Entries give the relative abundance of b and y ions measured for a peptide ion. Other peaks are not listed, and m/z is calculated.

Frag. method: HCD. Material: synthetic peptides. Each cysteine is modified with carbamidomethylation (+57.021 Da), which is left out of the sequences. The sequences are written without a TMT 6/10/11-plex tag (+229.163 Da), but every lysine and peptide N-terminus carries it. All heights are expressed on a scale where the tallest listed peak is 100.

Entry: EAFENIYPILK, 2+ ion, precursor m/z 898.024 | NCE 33
359.213:42.0 = b1
376.276:66.0 = y1
430.250:36.0 = b2
489.360:40.0 = y2
577.318:23.0 = b3
602.444:4.0 = y3
699.497:100.0 = y4
706.361:28.0 = b4
820.404:42.0 = b5
862.560:42.0 = y5
933.488:41.0 = b6
975.644:7.0 = y6
1089.687:8.0 = y7
1096.551:34.0 = b7
1193.604:1.0 = b8
1218.729:5.0 = y8
1306.688:5.0 = b9
1365.798:3.0 = y9
1419.772:3.0 = b10
1436.835:3.0 = y10

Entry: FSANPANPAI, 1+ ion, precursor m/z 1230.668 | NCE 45
132.102:1.0 = y1
203.139:4.0 = y2
300.192:6.0 = y3
377.239:75.0 = b1
464.271:100.0 = b2
535.308:45.0 = b3
649.351:55.0 = b4
746.403:8.0 = b5
817.441:1.0 = b6

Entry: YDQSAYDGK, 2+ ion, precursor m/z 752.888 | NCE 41
376.276:9.0 = y1
393.234:21.0 = b1
433.297:100.0 = y2
508.260:87.0 = b2
548.324:21.0 = y3
636.319:26.0 = b3
711.387:19.0 = y4
723.351:31.0 = b4
782.425:14.0 = y5
794.388:18.0 = b5
869.457:15.0 = y6
957.452:11.0 = b6
997.515:15.0 = y7
1072.479:36.0 = b7
1112.542:7.0 = y8

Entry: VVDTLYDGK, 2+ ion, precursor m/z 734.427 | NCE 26
329.239:43.0 = b1
376.276:4.0 = y1
428.307:21.0 = b2
433.297:100.0 = y2
543.334:61.0 = b3
548.324:15.0 = y3
644.382:13.0 = b4
711.387:21.0 = y4
757.466:19.0 = b5
824.472:9.0 = y5
920.529:8.0 = b6
925.519:44.0 = y6
1035.556:58.0 = b7
1040.546:19.0 = y7
1139.615:30.0 = y8

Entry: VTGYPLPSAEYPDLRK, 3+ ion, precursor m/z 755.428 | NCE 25
266.692:2.0 = y2++
323.234:100.0 = y3++
329.239:27.0 = b1
376.276:17.0 = y1
429.274:7.0 = y5++
430.286:8.0 = b2
487.308:10.0 = b3
510.806:73.0 = y6++
645.461:7.0 = y3
650.371:41.0 = b4
702.888:48.0 = y10++
747.424:9.0 = b5
807.956:46.0 = y12++
857.541:10.0 = y5
860.508:39.0 = b6
889.488:6.0 = y13++
917.999:12.0 = y14++
945.004:5.0 = b15++
968.523:41.0 = y15++
1020.604:4.0 = y6
1149.646:4.0 = y7
1244.672:33.0 = b10
1404.768:13.0 = y10
1407.736:5.0 = b11
1619.815:14.0 = b13

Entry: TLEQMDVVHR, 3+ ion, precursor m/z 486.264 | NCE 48
156.593:5.0 = y2++
175.119:76.0 = y1
206.127:2.0 = y3++
312.178:27.0 = y2
313.174:2.0 = y5++
331.218:100.0 = b1
411.246:26.0 = y3
444.302:69.0 = b2
510.315:21.0 = y4
573.345:47.0 = b3
625.342:13.0 = y5
701.403:9.0 = b4
756.382:3.0 = y6
947.471:3.0 = b6

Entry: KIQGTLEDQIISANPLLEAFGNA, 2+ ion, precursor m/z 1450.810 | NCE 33
204.098:8.8 = y2
261.119:6.2 = y3
408.188:15.0 = y4
479.225:11.2 = y5
587.428:33.7 = b1
608.267:8.8 = y6
700.512:22.5 = b2
721.352:7.5 = y7
828.571:28.8 = b3
849.514:65.0 = b11++
893.030:31.2 = b12++
928.548:16.2 = b13++
931.488:32.5 = y9
985.570:100.0 = b14++
1034.096:12.5 = b15++
1045.531:3.8 = y10
1090.638:15.0 = b16++
1099.724:11.2 = b6
1147.180:6.2 = b17++
1211.702:8.8 = b18++
1228.767:16.2 = b7
1247.220:5.0 = b19++
1343.793:37.5 = b8
1471.852:17.5 = b9
1584.936:21.3 = b10
1698.020:11.2 = b11
1970.132:5.0 = b14

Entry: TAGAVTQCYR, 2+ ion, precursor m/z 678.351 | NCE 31
175.119:100.0 = y1
331.218:42.0 = b1
338.182:12.0 = y2
402.255:15.0 = b2
459.276:10.0 = b3
498.213:10.0 = y3
530.314:43.0 = b4
629.382:60.0 = b5
727.319:24.0 = y5
730.430:36.0 = b6
826.388:17.0 = y6
858.488:34.0 = b7
897.425:17.0 = y7
954.446:69.0 = y8
1018.519:31.0 = b8
1025.483:84.0 = y9